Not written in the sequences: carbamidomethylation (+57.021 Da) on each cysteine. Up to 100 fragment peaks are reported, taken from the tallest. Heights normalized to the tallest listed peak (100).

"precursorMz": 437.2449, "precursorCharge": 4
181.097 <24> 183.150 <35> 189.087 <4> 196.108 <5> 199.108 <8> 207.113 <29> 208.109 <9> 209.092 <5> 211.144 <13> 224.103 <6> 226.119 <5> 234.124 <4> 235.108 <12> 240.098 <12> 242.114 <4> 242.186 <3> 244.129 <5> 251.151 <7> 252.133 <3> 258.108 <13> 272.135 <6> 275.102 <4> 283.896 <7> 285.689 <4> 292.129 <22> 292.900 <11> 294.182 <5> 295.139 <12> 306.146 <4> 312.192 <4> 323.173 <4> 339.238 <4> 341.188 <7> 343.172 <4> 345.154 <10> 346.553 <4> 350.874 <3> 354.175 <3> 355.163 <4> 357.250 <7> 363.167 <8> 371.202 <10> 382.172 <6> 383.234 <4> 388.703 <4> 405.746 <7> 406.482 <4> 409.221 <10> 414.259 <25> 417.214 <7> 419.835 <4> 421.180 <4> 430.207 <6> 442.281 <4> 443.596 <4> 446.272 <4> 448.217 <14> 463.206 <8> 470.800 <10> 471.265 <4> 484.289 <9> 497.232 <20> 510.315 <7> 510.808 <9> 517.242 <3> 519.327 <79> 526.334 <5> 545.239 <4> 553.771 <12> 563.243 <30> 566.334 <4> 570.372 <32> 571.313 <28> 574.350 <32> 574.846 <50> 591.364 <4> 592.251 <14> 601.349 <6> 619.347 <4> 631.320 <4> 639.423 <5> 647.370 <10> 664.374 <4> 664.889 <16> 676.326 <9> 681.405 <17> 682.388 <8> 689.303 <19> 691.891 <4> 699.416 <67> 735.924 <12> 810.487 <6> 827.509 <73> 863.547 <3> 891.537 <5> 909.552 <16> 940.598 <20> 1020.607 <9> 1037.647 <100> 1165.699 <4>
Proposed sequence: SSTAAYQPIKEGRPIK - 99%
Modified residues: none
Theoretical neutral mass: 1744.9472 Da
Precursor error: +1.9 ppm
Observed mass: 1744.950 Da
Order not fixed by the main ion series: S1-T3, G12-R13, P14-K16
Interpreted peaks: 183.150 (int PI-CO); 189.087 (int ST); 207.113 (int AY-CO); 211.144 (int PI); 226.119 (int QP); 235.108 (int AY); 242.186 (y2-H2O); 244.129 (int TAA); 258.108 (b3-H2O); 285.689 (y5++); 292.129 (int YQ); 306.146 (int AAY); 339.238 (y3-H2O); 343.172 (int EGR); 346.553 (y9+++); 357.250 (y3); 363.167 (int AYQ); 405.746 (y7-NH3++); 414.259 (y7++); 443.596 (y11+++); 470.800 (y8++); 471.265 (int KEGR); 510.315 (y9-H2O++); 510.808 (y9-NH3++); 519.327 (y9++); 563.243 (b6-H2O); 570.372 (y5); 574.350 (y10-H2O++); 574.846 (y10-NH3++); 664.889 (y11++); 681.405 (y6-H2O); 682.388 (y6-NH3); 691.891 (y12-NH3++); 699.416 (y6); 735.924 (y13++); 810.487 (y7-NH3); 827.509 (y7); 940.598 (y8); 1020.607 (y9-NH3); 1037.647 (y9); 1165.699 (y10)

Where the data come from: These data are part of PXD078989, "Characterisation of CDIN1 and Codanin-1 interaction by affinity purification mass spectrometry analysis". Sample: Homo sapiens. Experimental condition: strain: HUDEP-2. Proteins were proteolysed with trypsin. Which instrument and fragmentation? Q Exactive and HCD.